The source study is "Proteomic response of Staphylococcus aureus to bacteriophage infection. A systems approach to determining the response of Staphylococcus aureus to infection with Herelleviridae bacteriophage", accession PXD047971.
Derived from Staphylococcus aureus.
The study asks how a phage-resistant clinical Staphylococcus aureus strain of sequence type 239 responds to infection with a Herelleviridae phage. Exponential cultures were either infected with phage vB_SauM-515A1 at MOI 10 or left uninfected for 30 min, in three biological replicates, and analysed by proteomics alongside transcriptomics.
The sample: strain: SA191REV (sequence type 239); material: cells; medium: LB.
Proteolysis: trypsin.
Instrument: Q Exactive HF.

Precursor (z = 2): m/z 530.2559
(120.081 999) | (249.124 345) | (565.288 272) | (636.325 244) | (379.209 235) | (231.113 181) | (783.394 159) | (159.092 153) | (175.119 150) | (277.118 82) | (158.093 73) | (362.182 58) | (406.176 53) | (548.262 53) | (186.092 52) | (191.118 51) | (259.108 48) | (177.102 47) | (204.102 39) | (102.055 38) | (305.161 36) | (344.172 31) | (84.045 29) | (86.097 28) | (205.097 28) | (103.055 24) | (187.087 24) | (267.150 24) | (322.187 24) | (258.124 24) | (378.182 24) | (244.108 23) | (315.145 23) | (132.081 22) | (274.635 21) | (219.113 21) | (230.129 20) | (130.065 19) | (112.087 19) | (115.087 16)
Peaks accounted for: y1 = 175.119, y2 = 322.187, y3 = 379.209, y4 = 565.288, y5 = 636.325, y6 = 783.394, b2 = 277.118, y1-NH3 = 158.093, y2-NH3 = 305.161, y3-NH3 = 362.182, y4-NH3 = 548.262, y4-NH3^2+ = 274.635, b2-H2O = 259.108, b3-H2O = 406.176, a1 = 102.055, a2 = 249.124, int. GF-CO = 177.102, int. FA-CO = 191.118, int. GF = 205.097, int. FA = 219.113, int. AW-CO = 230.129, int. WG = 244.108, int. AW = 258.124, int. AWG = 315.145, immonium E-H2O = 84.045, immonium R-NH3 = 112.087, immonium F = 120.081, immonium W = 159.092
Proposed peptide: EFFAWGFR, probability 99%
PTMs: none | Precursor mass error: -0.1 ppm | Explained intensity: 87% | Observed mass: 1058.497 Da